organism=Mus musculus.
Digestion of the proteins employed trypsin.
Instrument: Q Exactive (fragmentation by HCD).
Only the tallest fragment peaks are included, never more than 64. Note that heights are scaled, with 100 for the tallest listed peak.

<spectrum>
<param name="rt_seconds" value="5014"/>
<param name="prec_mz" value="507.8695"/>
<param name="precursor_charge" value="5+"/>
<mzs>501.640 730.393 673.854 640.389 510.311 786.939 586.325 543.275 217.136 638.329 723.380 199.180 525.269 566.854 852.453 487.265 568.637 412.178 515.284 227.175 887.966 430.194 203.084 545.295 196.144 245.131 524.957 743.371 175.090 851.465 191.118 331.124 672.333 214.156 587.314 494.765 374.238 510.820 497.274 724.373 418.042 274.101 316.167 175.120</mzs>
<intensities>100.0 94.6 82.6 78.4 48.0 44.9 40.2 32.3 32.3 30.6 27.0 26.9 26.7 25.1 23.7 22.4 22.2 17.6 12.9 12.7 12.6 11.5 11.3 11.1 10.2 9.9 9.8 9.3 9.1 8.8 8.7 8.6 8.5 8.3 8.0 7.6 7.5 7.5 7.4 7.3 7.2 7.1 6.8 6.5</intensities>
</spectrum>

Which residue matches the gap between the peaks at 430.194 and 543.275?
A gap of 113.081 fits leucine or isoleucine (L/I), residue mass 113.084.

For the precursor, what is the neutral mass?
It is 2534.311 Da, since (m/z − 1.00728) × 5 gives that value.

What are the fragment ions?
175.09 internal AM-CO; 199.18 internal LL-CO; 203.08 internal AM; 217.14 internal ML-CO; 227.18 internal LL; 245.13 internal ML; 274.10 internal TGD; 316.17 internal AML; 331.12 internal GTGD; 374.24 y3; 412.18 b5-H2O; 430.19 b5; 487.27 y12^3+; 494.77 y8^2+; 515.28 a6; 524.96 y13^3+; 525.27 b6-H2O; 543.28 b6; 545.30 y9^2+; 568.64 y14^3+; 586.33 y5; 638.33 y10^2+; 672.33 b7-H2O; 673.85 y11^2+; 723.38 y6; 730.39 y12^2+; 743.37 b8-H2O; 786.94 y13^2+; 851.47 y7; 852.45 y14^2+; 887.97 y15^2+

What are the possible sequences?
1) VGTGDLFAAMLLAWTHKHPDNLK	0.99

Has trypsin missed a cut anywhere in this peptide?
1, after K17.